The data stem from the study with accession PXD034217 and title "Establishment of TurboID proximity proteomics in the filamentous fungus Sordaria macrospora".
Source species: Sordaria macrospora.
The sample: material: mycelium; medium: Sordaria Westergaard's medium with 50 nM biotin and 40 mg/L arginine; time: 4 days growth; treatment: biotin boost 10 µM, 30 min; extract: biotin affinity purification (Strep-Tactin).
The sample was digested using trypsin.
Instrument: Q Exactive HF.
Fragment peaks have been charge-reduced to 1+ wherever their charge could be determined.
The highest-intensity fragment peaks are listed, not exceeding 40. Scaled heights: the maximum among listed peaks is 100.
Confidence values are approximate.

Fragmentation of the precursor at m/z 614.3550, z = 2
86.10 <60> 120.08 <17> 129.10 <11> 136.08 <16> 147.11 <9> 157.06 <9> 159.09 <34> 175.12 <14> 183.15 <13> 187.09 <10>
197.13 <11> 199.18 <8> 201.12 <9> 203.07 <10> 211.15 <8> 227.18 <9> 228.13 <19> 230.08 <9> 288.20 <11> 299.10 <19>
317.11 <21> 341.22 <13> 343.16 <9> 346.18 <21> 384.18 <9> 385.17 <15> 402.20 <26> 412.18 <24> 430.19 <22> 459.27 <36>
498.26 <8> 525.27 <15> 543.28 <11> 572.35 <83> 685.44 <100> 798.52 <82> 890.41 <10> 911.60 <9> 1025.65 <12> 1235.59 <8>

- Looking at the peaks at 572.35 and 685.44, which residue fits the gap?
  The gap equals 113.09 and corresponds to leucine or isoleucine (L/I), which has a residue mass of 113.08.

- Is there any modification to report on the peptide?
  Negative.

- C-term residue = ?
  Arginine, written R.

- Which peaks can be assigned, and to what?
  * 175.12 = y1 +R
* 346.18 = y3 +NG
* 459.27 = y4 +L
* 572.35 = y5 +L
* 685.44 = y6 +I
* 798.52 = y7 +L
* 911.60 = y8 +L
* 1025.65 = y10 +GG
* 203.07 = b2 +SD
* 317.11 = b4 +GG
* 430.19 = b5 +L
* 543.28 = b6 +L
* 299.10 = b4-H2O
* 412.18 = b5-H2O
* 525.27 = b6-H2O
* 402.20 = a5
* 199.18 = int. LL-CO
* 227.18 = int. LL
* 228.13 = int. LN
* 230.08 = int. DGG
* 341.22 = int. LLN
* 343.16 = int. DGGL
* 86.10 = Imm-L/I

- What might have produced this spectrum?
  SDGGLLILLNGR
Estimated confidence: near certain, 99%
Runners-up: none

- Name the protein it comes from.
  Biotin carboxylase (SMACR_09567, A0A8S8ZG96), residues 651 to 662.